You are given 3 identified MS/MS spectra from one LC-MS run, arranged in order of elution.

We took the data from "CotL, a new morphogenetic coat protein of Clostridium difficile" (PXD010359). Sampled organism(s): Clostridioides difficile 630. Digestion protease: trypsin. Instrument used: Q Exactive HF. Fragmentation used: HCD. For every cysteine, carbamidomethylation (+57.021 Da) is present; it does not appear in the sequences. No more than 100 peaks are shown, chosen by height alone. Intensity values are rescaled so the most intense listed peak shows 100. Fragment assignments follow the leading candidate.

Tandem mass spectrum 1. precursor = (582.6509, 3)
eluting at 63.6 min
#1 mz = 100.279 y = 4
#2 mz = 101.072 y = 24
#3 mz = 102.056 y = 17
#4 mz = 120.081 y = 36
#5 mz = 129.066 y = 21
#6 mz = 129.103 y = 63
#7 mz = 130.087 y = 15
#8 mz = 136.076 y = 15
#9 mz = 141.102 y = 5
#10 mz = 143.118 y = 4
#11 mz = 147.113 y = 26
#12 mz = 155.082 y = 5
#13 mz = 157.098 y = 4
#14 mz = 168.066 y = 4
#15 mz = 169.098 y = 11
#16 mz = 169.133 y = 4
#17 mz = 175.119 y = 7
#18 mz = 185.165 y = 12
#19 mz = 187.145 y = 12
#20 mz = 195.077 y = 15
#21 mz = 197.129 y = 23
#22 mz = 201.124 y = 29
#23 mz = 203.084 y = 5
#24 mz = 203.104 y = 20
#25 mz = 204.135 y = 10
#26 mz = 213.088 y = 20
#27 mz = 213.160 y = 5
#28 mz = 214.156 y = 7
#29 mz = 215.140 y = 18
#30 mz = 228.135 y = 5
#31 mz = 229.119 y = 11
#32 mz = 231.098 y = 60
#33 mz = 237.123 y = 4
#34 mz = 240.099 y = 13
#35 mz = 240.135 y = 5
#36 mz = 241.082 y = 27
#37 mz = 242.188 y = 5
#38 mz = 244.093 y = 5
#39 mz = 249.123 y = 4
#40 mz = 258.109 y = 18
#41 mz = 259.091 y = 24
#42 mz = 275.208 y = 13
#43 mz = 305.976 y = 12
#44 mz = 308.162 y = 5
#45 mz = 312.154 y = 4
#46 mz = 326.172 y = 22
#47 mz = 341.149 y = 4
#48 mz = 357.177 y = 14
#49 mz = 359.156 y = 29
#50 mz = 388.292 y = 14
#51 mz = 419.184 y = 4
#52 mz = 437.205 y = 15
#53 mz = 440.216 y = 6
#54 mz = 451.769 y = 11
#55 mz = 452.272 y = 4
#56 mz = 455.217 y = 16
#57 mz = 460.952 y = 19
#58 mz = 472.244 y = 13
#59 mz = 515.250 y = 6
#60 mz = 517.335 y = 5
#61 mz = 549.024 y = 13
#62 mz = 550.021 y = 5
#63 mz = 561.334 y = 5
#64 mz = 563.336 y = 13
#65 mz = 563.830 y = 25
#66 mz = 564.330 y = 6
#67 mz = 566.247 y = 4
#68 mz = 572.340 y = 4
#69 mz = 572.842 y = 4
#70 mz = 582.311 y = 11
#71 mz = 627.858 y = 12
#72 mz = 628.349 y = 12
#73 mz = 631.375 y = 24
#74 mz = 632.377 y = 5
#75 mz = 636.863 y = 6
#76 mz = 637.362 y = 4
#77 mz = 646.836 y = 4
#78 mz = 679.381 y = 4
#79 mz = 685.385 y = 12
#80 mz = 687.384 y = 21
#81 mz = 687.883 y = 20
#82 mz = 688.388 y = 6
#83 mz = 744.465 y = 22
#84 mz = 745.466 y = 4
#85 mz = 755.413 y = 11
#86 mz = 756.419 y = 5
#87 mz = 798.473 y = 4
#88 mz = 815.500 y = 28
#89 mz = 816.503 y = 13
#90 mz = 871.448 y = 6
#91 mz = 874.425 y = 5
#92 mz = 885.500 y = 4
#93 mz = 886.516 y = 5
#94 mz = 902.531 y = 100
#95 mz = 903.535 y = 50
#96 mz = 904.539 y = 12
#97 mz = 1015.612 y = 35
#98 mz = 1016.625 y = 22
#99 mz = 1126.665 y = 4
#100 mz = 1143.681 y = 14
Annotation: y1 +K = 147.113 | y2 +K = 275.208 | y3 +L = 388.292 | y4 +E = 517.335 | y5 +N = 631.375 | y6 +L = 744.465 | y7 +A = 815.500 | y8 +S = 902.531 | y8++ = 451.769 | y9 +I = 1015.612 | y10 +Q = 1143.681 | y10++ = 572.340 | y11++ +E = 636.863 | y12++ +T = 687.384 | b2 +EE = 259.091 | y1-H2O = 129.103 | y1-NH3 = 130.087 | y7-NH3 = 798.473 | y8-NH3 = 885.500 | y10-H2O++ = 563.336 | y10-NH3++ = 563.830 | y11-H2O++ = 627.858 | y11-NH3++ = 628.349 | b2-H2O = 241.082 | b4-H2O = 455.217 | a1 = 102.056 | a2 = 231.098 | int IT-CO = 187.145 | int IT-H2O = 197.129 | int IS = 201.124 | int IT = 215.140 | int LN = 228.135 | int EQ-H2O = 240.099 | int LK = 242.188 | int NE = 244.093 | int EQ = 258.109 | int LNE = 357.177 | int TEQ = 359.156 | int ITEQ = 472.244 | imm(Q) = 101.072 | y8++ isotope = 452.272 | y10-NH3++ isotope = 564.330 | y10++ isotope = 572.842 | y5 isotope = 632.377 | y11++ isotope = 637.362 | y12++ isotope = 687.883 | y12++ 2nd isotope = 688.388 | y6 isotope = 745.466 | y7 isotope = 816.503 | y8 isotope = 903.535 | y8 2nd isotope = 904.539
Call: EEITEQISALNELKK as its M+1 isotope [0.99]
Neutral mass: 1744.931 Da (M+1 peak)
Residues whose order the peaks leave open: none

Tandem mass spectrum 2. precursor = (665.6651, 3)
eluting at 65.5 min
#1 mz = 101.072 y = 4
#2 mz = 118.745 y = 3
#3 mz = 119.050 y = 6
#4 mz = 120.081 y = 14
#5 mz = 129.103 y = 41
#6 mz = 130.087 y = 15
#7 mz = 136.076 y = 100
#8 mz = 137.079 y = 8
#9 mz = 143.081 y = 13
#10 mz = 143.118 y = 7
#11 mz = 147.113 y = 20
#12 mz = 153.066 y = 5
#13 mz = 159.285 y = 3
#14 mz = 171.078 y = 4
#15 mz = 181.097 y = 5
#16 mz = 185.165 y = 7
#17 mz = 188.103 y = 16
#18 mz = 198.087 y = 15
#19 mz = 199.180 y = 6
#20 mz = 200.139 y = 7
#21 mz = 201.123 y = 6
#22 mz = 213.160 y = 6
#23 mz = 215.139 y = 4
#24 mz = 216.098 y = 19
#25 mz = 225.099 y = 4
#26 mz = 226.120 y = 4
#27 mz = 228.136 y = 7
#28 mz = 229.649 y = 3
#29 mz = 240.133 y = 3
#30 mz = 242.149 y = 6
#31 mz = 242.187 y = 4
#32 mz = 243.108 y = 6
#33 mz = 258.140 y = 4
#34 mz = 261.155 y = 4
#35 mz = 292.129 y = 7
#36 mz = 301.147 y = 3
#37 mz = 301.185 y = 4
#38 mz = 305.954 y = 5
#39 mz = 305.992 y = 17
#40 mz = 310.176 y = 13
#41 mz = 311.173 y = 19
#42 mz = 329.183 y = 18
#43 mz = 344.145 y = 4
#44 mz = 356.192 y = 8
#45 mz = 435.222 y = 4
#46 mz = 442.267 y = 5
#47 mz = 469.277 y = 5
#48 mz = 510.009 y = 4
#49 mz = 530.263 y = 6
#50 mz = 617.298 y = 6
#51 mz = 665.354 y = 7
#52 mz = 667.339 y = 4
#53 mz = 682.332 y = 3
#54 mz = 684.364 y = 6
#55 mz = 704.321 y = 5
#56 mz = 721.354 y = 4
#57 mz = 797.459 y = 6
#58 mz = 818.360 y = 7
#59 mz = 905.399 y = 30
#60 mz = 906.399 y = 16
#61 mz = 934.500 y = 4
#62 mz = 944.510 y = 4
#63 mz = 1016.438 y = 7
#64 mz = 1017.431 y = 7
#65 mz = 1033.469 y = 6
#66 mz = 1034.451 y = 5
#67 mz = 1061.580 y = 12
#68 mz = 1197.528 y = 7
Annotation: y1 +K = 147.113 | y2 +Y = 310.176 | y4 +GY = 530.263 | y5 +S = 617.298 | y6 +S = 704.321 | y7 +N = 818.360 | y8 +S = 905.399 | y9 +Q = 1033.469 | b2 +NT = 216.098 | b3 +I = 329.183 | b4 +I = 442.267 | b6 +QN = 684.364 | b7 +I = 797.459 | y1-H2O = 129.103 | y1-NH3 = 130.087 | y9-NH3 = 1016.438 | b2-H2O = 198.087 | b3-H2O = 311.173 | b6-NH3 = 667.339 | a2 = 188.103 | a3 = 301.185 | int NI-CO = 200.139 | int TI = 215.139 | int NI = 228.136 | int IQ = 242.149 | int QN = 243.108 | int YQ = 292.129 | int IQN = 356.192 | int IIQN = 469.277 | imm(Q) = 101.072 | imm(Y) = 136.076 | imm(Y) isotope = 137.079 | y8 isotope = 906.399
Call: NTIIQNIYQSNSSGYYK as its M+2 isotope [0.99]
Neutral mass: 1993.973 Da (M+2 peak)
Residues whose order the peaks leave open: N1-T2, Q5-N6, G14-Y15

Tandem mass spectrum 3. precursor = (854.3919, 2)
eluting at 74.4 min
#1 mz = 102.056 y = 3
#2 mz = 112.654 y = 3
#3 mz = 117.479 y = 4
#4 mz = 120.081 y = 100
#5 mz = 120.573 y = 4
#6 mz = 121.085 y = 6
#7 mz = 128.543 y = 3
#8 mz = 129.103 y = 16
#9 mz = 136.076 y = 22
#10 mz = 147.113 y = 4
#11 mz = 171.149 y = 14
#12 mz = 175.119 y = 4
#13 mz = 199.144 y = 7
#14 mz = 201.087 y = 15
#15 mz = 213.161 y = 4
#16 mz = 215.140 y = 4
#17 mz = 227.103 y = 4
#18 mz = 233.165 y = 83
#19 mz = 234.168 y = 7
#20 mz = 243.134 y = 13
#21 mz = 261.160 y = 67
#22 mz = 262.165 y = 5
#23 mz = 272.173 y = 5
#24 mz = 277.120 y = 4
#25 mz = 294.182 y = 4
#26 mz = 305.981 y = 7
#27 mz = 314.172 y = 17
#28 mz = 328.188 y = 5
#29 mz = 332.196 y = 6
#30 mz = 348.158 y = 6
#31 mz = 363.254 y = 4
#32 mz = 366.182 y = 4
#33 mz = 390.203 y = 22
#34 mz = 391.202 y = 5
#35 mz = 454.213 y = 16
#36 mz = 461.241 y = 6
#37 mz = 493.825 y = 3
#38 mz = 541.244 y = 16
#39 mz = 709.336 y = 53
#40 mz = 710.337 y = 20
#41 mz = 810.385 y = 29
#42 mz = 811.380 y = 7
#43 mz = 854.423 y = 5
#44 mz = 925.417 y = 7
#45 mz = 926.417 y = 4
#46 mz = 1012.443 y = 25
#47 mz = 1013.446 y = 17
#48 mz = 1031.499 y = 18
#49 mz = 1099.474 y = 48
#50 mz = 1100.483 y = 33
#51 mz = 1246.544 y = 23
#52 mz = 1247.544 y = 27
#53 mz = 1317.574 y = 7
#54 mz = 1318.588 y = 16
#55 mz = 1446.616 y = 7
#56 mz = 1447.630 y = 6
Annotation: y1 +K = 147.113 | y2 +F = 294.182 | y3 +C = 454.213 | y4 +S = 541.244 | y6 +PA = 709.336 | y7 +T = 810.385 | y8 +D = 925.417 | y9 +S = 1012.443 | y10 +S = 1099.474 | y11 +F = 1246.544 | y12 +A = 1317.574 | y13 +E = 1446.616 | b2 +FL = 261.160 | b3 +E = 390.203 | b4 +A = 461.241 | y1-H2O = 129.103 | a2 = 233.165 | int EA = 201.087 | int LE-CO = 215.140 | int LE = 243.134 | int LEA = 314.172 | int EAF = 348.158 | imm(E) = 102.056 | imm(F) = 120.081 | imm(F) isotope = 121.085 | a2 isotope = 234.168 | b2 isotope = 262.165 | y6 isotope = 710.337 | y8 isotope = 926.417 | y9 isotope = 1013.446 | y10 isotope = 1100.483 | y11 isotope = 1247.544 | y12 isotope = 1318.588 | y13 isotope = 1447.630
Call: FLEAFSSDTPASCFK as its M+1 isotope [0.99]
Neutral mass: 1706.769 Da (M+1 peak)
Residues whose order the peaks leave open: F1-L2, P10-A11